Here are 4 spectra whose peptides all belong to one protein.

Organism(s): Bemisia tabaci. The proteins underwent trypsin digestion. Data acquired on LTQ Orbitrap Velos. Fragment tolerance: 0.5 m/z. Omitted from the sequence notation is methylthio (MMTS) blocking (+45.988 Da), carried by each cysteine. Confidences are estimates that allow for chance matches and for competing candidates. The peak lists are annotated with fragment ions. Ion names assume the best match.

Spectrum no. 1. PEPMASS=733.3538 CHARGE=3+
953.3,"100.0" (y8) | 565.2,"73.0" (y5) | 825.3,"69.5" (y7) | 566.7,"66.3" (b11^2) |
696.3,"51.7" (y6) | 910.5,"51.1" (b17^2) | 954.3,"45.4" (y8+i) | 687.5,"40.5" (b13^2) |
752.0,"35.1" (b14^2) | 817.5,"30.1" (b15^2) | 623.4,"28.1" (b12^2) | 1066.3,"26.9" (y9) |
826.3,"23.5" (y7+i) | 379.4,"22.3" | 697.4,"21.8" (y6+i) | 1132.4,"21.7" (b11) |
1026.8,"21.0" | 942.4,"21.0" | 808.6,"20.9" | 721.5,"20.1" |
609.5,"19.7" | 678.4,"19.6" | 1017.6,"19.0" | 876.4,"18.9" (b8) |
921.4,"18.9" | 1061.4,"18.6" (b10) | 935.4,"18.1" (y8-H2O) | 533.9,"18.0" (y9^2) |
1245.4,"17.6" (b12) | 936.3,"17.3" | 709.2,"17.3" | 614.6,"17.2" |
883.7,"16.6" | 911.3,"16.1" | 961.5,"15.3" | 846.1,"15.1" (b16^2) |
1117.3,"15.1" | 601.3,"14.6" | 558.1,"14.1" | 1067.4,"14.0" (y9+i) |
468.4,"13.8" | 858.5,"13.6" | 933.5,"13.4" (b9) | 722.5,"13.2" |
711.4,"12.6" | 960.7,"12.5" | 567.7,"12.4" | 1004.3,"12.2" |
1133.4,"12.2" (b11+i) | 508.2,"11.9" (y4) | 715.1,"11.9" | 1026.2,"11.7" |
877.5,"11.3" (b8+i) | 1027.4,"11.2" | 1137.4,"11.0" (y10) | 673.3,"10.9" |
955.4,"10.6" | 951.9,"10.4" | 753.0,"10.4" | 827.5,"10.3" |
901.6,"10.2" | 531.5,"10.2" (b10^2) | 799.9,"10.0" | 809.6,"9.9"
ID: KLGDDSLFGQALQEMGETMK
Match confidence: almost certain
Alternatives: none found

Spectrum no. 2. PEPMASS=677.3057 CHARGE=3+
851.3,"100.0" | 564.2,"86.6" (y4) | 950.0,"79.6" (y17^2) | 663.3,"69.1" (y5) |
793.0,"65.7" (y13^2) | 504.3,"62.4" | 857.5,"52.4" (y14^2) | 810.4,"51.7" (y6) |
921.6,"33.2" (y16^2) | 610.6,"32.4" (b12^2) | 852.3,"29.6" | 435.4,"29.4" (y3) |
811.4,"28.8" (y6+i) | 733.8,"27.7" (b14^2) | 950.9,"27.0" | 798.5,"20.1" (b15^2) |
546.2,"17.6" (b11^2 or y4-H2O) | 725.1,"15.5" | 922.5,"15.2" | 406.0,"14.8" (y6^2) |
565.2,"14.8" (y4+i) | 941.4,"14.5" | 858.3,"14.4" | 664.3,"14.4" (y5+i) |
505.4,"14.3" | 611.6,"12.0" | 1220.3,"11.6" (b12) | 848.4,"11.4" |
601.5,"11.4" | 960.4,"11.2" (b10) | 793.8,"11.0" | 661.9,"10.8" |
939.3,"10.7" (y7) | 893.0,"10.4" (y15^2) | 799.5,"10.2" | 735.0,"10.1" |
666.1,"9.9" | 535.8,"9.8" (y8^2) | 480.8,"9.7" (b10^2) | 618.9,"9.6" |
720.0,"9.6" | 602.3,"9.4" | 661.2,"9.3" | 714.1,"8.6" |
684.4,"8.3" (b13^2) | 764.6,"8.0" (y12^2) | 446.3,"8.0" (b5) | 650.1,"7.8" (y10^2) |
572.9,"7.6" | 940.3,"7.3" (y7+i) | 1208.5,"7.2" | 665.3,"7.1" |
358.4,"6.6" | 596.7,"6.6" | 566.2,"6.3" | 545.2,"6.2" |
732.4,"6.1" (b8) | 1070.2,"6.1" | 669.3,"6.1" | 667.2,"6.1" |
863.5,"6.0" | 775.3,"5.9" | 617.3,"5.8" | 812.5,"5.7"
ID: MGGAEGTKLDMEFVEMER
Match confidence: almost certain
Alternatives: none found

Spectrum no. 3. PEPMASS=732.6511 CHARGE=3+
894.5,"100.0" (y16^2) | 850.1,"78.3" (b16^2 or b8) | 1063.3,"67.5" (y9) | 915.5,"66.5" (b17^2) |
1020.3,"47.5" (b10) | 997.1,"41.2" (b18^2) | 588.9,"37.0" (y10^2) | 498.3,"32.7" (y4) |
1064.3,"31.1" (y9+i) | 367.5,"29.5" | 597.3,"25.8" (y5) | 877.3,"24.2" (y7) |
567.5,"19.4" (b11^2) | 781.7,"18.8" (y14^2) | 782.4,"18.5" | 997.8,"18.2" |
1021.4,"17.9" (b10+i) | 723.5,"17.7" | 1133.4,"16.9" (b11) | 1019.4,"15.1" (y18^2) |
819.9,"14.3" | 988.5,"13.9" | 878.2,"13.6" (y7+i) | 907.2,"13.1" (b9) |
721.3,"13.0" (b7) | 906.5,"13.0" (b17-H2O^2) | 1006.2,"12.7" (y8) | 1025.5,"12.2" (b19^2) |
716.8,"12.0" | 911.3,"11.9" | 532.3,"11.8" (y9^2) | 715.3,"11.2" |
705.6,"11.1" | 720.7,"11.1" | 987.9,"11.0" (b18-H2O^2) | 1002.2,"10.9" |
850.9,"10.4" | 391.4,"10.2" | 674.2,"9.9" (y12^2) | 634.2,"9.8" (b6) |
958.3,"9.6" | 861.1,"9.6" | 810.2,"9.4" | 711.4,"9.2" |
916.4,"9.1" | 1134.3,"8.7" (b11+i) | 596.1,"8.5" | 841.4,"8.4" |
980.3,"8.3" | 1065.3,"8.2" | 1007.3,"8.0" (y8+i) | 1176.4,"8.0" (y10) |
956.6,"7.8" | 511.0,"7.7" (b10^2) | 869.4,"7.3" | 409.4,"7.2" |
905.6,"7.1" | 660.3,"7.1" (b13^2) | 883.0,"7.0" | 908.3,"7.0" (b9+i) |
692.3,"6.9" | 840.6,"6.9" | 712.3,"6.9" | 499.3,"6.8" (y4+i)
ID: ASSYPQSEGILGECMVMYGK
Match confidence: almost certain
Alternatives: none found

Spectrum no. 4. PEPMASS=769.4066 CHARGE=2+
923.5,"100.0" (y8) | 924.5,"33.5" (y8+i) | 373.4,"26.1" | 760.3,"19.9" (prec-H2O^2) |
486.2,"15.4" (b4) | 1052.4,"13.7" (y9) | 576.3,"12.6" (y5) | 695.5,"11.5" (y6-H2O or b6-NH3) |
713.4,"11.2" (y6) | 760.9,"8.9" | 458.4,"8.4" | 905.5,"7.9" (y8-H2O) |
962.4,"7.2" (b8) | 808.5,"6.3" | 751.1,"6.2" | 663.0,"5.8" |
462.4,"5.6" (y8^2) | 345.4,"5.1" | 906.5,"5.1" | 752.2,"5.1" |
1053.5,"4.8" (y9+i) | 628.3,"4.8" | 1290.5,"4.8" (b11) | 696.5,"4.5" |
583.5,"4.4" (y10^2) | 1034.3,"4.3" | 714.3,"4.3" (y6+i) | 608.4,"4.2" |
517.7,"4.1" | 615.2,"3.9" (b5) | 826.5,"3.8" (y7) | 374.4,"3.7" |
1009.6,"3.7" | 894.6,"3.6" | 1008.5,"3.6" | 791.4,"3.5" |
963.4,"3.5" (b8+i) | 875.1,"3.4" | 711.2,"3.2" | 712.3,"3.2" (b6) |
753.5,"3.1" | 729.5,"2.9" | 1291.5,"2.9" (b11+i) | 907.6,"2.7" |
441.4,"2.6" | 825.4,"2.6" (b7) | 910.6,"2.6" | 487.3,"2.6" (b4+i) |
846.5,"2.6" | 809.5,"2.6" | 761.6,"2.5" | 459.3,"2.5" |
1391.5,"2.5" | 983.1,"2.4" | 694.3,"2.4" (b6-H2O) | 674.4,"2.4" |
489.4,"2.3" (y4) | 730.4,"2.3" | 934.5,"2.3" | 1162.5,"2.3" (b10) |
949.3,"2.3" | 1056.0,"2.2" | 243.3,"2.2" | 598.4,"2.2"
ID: [-17.0265]-QNFLEPLHSLQTK
Match confidence: almost certain
Alternatives: none found

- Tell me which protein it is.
  Endophilin-A (BEMITA_LOCUS7145, A0A9P0CA54).

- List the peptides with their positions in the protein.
  MGGAEGTKLDMEFVEMER (21-38), ASSYPQSEGILGECMVMYGK (83-102), KLGDDSLFGQALQEMGETMK (103-122), QNFLEPLHSLQTK (137-149).

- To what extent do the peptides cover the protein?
  Covered residues: 71/382 (19%).